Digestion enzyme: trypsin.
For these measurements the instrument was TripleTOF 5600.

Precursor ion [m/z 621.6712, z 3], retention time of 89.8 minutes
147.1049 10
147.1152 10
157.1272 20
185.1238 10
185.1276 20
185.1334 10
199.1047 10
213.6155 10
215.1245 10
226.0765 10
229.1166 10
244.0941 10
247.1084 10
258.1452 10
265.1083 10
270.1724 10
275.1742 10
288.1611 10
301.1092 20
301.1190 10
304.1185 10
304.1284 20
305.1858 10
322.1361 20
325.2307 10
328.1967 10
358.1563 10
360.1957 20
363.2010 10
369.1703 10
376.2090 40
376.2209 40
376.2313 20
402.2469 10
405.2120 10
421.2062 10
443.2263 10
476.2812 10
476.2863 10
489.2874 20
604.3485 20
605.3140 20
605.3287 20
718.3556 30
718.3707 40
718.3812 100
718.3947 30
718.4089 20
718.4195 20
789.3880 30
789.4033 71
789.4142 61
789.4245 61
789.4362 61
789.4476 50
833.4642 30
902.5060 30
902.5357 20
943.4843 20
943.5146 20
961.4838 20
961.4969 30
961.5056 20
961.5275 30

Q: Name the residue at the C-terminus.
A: K, lysine.

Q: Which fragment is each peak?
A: 147.1152 -> y1 +K, 275.1742 -> y2 +Q, 376.2209 -> y3 +T, 718.3707 -> y6 +NDI, 789.4142 -> y7 +A, 902.5060 -> y8 +I, 185.1276 -> b2 +LA, 605.3287 -> b6, 718.4089 -> b7 +L, 961.4969 -> b9 +DQ, 258.1452 -> y2-17, 943.4843 -> b9-18, 421.2062 -> int VGYT

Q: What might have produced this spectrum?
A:
1. LAVGYTLDQIANDITQK	99%

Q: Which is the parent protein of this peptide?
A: Carbamoyl phosphate synthase arginine-specific large chain, chloroplastic (CHLRE_08g358580v5, A0A2K3DGA4), residues 407 to 423.